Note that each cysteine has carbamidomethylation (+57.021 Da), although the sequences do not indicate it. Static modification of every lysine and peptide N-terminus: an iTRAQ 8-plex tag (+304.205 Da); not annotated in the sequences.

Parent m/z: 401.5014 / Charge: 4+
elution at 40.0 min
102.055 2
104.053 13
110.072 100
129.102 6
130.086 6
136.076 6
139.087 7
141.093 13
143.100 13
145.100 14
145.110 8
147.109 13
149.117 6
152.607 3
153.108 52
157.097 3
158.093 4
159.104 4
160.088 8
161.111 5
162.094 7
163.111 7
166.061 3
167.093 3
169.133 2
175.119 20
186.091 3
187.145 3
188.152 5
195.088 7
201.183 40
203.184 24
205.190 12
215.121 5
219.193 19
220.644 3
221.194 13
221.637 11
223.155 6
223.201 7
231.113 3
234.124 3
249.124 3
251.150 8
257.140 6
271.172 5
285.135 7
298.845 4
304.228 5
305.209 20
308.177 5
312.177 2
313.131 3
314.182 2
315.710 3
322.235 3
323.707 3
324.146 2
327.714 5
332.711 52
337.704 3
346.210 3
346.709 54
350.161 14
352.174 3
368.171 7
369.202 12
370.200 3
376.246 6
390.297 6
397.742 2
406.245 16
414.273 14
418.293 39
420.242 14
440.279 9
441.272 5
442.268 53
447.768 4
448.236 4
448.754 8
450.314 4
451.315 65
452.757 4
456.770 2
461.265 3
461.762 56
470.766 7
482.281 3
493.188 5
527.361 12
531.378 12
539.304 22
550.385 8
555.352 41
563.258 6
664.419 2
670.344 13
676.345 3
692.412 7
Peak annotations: 110.072 Imm-H, 451.315 y1, 461.762 b5-H2O^2+, 346.709 b3^2+, 442.268 b1, 555.352 b2, 305.209 tag ion, 420.242 b4^2+, 414.273 a1, 527.361 a2, 221.637 b1^2+, 550.385 y2, 692.412 b3, 470.766 b5^2+, 337.704 b3-H2O^2+, 314.182 b5^3+, 664.419 a3
Suggested sequence: HLHFTLVK [99%]
Modified residues: only the fixed ones
Formula: C62[13C]14H123N19[15N]2O16
Theoretical neutral mass: 1601.9867 Da
Explained intensity: 40%
Bond coverage: 7 of 7
Residues whose order the peaks leave open: none

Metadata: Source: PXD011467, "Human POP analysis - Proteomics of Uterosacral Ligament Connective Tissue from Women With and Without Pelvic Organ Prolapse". The material is from Homo sapiens. Conditions of this sample: material: uterosacral ligament connective tissue. Protease for the digest: trypsin. Analysis was carried out on Q Exactive.